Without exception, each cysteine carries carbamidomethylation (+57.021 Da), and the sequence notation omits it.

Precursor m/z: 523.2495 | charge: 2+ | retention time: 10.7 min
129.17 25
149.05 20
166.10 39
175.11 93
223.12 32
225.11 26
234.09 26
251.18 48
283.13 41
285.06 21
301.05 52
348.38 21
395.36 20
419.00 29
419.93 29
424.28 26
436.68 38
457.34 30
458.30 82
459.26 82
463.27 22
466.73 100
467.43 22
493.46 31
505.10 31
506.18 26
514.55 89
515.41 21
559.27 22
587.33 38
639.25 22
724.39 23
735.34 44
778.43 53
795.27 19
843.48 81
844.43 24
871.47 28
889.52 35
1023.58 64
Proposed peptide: IHQGEHFR with a sodium ion in place of a proton (+21.982 Da) (unlocalised), 90%
Peak identities:
175.11 y1+
223.12 a2+
251.18 b2+
459.26 y3+
466.73 y7++
514.55 parent-H2O++
559.27 a5+
587.33 b5+
724.39 b6+
795.27 y6+
871.47 b7+

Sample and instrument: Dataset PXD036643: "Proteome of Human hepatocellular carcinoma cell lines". The sample under study is from Homo sapiens. Digestion was done with trypsin. Fragmentation was carried out by HCD, with Q Exactive HF as the instrument. Fragment m/z values are accurate only to about 0.5.